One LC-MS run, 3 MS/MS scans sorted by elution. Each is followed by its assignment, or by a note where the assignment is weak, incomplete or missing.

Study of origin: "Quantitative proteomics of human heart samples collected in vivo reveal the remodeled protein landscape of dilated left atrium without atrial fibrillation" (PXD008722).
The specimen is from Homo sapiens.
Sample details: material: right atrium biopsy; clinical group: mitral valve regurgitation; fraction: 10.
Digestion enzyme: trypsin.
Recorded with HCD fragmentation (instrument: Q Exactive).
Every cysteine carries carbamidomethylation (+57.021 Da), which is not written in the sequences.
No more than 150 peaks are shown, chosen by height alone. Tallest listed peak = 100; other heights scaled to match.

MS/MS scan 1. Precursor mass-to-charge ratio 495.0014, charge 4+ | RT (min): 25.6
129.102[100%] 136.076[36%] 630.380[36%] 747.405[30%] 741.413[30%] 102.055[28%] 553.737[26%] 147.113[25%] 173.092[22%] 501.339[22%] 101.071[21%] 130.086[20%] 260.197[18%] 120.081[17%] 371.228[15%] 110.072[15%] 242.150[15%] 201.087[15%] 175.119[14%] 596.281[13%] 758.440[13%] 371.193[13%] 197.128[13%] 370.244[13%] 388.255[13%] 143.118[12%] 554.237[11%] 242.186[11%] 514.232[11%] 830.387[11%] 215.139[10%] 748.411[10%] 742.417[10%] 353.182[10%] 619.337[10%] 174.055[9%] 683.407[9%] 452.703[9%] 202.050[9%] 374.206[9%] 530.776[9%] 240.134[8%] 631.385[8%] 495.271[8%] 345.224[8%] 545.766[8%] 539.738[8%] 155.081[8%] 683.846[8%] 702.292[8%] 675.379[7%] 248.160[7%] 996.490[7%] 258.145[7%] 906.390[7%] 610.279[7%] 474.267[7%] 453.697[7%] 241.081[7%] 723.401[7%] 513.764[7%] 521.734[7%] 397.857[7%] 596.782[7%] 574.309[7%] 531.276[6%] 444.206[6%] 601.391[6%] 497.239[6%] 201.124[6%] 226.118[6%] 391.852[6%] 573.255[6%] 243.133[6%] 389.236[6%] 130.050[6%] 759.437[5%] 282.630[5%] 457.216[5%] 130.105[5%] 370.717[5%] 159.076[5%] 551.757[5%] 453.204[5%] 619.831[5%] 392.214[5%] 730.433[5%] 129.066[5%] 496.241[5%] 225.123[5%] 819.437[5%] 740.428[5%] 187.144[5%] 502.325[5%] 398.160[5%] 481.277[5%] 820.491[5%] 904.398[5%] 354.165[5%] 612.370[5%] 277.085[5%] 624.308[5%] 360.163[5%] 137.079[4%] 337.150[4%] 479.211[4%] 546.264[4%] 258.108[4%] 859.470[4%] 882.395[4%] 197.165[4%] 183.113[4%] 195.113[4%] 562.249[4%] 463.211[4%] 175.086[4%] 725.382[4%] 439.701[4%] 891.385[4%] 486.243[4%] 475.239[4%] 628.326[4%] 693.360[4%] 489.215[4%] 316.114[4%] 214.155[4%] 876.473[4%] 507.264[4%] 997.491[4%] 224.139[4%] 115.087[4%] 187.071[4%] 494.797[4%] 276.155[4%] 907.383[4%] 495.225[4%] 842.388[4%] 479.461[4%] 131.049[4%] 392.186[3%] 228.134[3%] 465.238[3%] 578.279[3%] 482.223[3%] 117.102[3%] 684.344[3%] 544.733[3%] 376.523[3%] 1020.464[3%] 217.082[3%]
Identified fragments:
* 129.10 = y(1)-H2O
* 630.38 = y(5)
* 741.41 = y(6)-NH3
* 102.06 = immonium E
* 553.74 = b(9)++
* 147.11 = y(1)
* 173.09 = a(2)
* 501.34 = y(4)
* 101.07 = immonium Q
* 130.09 = y(1)-NH3
* 260.20 = y(2)
* 371.23 = y(3)-NH3
* 201.09 = b(2)
* 758.44 = y(6)
* 371.19 = int. EIQ
* 370.24 = y(3)-H2O
* 388.26 = y(3)
* 554.24 = b(9)++ M+1
* 242.19 = y(2)-H2O
* 830.39 = b(7)
* 742.42 = y(6)-NH3 M+1
* 353.18 = int. EIQ-H2O
* 631.39 = y(5) M+1
* 702.29 = b(6)
* 610.28 = b(10)++
* 574.31 = y(9)++
* 444.21 = b(4)
* 573.26 = b(5)
* 759.44 = y(6) M+1
* 130.11 = y(1)-H2O M+1
* 370.72 = y(6)-H2O++
* 740.43 = y(6)-H2O
* 612.37 = y(5)-H2O
* 489.22 = b(8)++
* 544.73 = b(9)-H2O++
Proposed peptides:
#1 AQ[+0.9840]KDEEKM[+15.9949]EIQEIQLK (98%)
Formula: C83H141N21O32S
Monoisotopic mass: 1975.9772 Da
Error: -0.4 ppm
Residues the ladder does not order: A1-Q2, K3-D4

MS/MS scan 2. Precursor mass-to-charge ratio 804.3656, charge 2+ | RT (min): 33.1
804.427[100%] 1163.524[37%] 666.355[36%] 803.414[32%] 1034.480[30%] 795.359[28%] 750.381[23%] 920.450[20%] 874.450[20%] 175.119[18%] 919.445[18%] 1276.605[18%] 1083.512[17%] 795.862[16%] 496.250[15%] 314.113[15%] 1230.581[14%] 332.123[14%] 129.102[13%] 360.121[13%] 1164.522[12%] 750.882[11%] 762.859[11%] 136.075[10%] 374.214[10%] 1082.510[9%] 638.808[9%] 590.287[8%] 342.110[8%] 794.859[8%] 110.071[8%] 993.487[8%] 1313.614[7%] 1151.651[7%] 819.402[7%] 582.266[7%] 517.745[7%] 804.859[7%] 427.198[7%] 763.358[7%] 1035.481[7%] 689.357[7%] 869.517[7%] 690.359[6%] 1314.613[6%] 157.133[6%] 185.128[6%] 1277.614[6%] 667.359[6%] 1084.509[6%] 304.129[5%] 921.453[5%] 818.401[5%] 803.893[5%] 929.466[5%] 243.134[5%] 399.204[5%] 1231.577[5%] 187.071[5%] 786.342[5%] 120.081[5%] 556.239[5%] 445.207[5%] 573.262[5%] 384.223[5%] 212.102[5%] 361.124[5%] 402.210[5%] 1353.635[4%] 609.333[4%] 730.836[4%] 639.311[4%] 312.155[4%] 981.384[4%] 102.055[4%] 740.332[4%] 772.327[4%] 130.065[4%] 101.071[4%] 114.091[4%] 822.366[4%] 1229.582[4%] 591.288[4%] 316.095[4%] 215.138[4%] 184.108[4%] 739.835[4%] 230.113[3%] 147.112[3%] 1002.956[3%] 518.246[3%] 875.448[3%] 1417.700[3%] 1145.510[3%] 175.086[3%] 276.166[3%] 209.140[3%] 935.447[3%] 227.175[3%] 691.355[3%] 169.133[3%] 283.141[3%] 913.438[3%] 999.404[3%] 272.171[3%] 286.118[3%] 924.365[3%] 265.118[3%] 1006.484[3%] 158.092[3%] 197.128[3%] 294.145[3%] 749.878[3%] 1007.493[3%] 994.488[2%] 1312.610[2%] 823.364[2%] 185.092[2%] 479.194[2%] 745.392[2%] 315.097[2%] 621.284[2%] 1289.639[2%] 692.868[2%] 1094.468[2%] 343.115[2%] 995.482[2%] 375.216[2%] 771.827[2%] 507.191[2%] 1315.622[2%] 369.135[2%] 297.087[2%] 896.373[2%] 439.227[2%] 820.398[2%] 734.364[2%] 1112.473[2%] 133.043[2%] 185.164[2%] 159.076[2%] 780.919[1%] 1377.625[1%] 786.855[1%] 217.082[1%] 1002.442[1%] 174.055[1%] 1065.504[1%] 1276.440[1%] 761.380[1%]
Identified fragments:
* 1163.52 = y(10)
* 666.36 = y(6)
* 1034.48 = y(9)
* 795.36 = p-H2O++
* 874.45 = y(8)
* 175.12 = y(1)
* 1276.61 = y(11)
* 795.86 = p-H2O++ M+1
* 496.25 = y(4)
* 314.11 = b(2)-H2O
* 332.12 = b(2)
* 1164.52 = y(10) M+1
* 136.08 = immonium Y
* 638.81 = y(11)++
* 110.07 = immonium H
* 582.27 = y(10)++
* 517.75 = y(9)++
* 427.20 = b(3)-H2O
* 1035.48 = y(9) M+1
* 1277.61 = y(11) M+1
* 667.36 = y(6) M+1
* 304.13 = a(2)
* 243.13 = int. IE
* 556.24 = b(4)-H2O
* 445.21 = b(3)
* 573.26 = y(10)-H2O++
* 402.21 = y(7)++
* 609.33 = y(5)
* 730.84 = y(12)-H2O++
* 639.31 = y(11)++ M+1
* 981.38 = b(8)-H2O
* 102.06 = a(1)
* 215.14 = int. IE-CO
* 518.25 = y(9)++ M+1
* 875.45 = y(8) M+1
* 1145.51 = y(10)-H2O
* 276.17 = y(2)
* 999.40 = b(8)
* 924.37 = b(7)-H2O
* 265.12 = int. YT
* 158.09 = y(1)-NH3
* 1094.47 = b(9)-H2O
* 369.14 = int. CAH
* 439.23 = y(3)
* 1112.47 = b(9)
* 133.04 = immonium C(cam)
Proposed peptides:
#1 EW[+15.9949]IECAHGIGYTR (75%)
#2 something else (25%)

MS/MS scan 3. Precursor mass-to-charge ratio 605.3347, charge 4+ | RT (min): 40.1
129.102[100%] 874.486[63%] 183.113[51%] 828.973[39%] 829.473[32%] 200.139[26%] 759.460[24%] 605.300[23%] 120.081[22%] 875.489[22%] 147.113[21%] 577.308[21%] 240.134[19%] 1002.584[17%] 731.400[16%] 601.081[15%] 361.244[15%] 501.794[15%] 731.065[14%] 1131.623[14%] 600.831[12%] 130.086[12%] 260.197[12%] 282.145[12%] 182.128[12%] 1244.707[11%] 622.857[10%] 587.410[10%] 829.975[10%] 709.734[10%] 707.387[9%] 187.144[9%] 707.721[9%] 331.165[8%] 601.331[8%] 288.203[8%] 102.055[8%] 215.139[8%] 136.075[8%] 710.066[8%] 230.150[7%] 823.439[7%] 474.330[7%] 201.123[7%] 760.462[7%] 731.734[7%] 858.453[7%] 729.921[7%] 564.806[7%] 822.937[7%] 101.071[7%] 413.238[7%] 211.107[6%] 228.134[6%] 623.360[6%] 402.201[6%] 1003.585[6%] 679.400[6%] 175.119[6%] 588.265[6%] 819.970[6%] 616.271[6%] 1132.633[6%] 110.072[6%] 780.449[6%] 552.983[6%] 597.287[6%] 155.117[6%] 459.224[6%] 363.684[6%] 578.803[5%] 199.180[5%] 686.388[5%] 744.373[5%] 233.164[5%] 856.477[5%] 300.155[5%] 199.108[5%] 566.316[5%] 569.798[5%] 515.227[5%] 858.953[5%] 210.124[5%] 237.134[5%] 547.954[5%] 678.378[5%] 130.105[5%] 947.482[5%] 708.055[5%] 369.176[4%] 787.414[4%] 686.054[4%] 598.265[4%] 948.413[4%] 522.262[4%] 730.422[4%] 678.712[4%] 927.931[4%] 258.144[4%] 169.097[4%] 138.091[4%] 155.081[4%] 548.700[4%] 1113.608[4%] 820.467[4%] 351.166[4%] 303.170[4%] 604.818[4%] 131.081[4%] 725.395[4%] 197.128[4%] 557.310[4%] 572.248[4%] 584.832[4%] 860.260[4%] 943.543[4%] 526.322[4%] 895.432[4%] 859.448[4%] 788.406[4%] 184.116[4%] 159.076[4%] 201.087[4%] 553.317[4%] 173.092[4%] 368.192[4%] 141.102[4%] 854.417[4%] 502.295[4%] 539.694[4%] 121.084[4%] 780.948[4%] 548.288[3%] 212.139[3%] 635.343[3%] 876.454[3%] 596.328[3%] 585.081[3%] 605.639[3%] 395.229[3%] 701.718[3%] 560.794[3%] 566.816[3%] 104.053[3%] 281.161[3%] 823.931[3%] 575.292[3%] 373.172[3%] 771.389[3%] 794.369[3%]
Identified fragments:
* 129.10 = y(1)-H2O
* 874.49 = y(8)
* 828.97 = y(15)++
* 829.47 = y(15)++ M+1
* 200.14 = a(2)
* 759.46 = y(7)
* 875.49 = y(8) M+1
* 147.11 = y(1)
* 240.13 = int. EK-H2O
* 1002.58 = y(9)
* 731.40 = y(20)+++ M+1
* 601.08 = p-NH3++++
* 361.24 = y(3)
* 501.79 = y(9)++
* 731.07 = y(20)+++
* 1131.62 = y(10)
* 600.83 = p-H2O++++
* 130.09 = y(1)-NH3
* 260.20 = y(2)
* 282.15 = b(3)-NH3
* 1244.71 = y(11)
* 622.86 = y(11)++
* 587.41 = y(5)
* 829.98 = y(15)++ M+2
* 707.39 = y(19)+++
* 187.14 = int. TI-CO
* 707.72 = y(19)+++ M+1
* 601.33 = p-NH3++++ M+1
* 102.06 = immonium E
* 215.14 = int. TI
* 230.15 = int. TK
* 474.33 = y(4)
* 760.46 = y(7) M+1
* 731.73 = y(20)+++ M+2
* 729.92 = y(13)++
* 101.07 = a(1)
* 413.24 = int. PTTI
* 211.11 = b(2)-NH3
* 228.13 = b(2)
* 623.36 = y(11)++ M+1
* 1003.59 = y(9) M+1
* 679.40 = y(12)++
* 819.97 = y(15)-H2O++
* 616.27 = b(6)-H2O
* 1132.63 = y(10) M+1
* 780.45 = y(14)++
* 552.98 = y(15)+++
* 578.80 = b(11)-H2O++
* 744.37 = b(7)-H2O
* 856.48 = y(8)-H2O
* 300.16 = int. PTT
* 199.11 = int. PT
* 566.32 = y(10)++
* 515.23 = b(5)-H2O
* 210.12 = b(2)-H2O
* 678.38 = y(18)+++
* 130.11 = y(1)-H2O M+1
* 708.06 = y(19)+++ M+2
* 369.18 = b(4)-NH3
* 522.26 = b(10)-H2O++
* 730.42 = y(13)++ M+1
* 678.71 = y(18)+++ M+1
* 258.14 = int. EK
* 1113.61 = y(10)-H2O
* 820.47 = y(15)-H2O++ M+1
* 131.08 = int. AS-CO
* 197.13 = int. TI-H2O
* 557.31 = y(10)-H2O++
* 943.54 = y(17)++
* 526.32 = int. PTTII
* 159.08 = int. AS
* 553.32 = y(15)+++ M+1
* 368.19 = b(4)-H2O
* 502.30 = y(9)++ M+1
* 780.95 = y(14)++ M+1
* 212.14 = int. TK-H2O
* 635.34 = b(12)-H2O++
* 566.82 = y(10)++ M+1
* 104.05 = immonium M
* 281.16 = b(3)-H2O
* 373.17 = int. EKN[+0.9840]
Proposed peptides:
#1 QVASM[+15.9949]TKPTTIIEKN[+0.9840]GDILTLK (99%)
Formula: C105H184N26O36S
Monoisotopic mass: 2417.3087 Da
Error: +0.4 ppm
Residues the ladder does not order: Q1-V2, T6-K7, G16-D17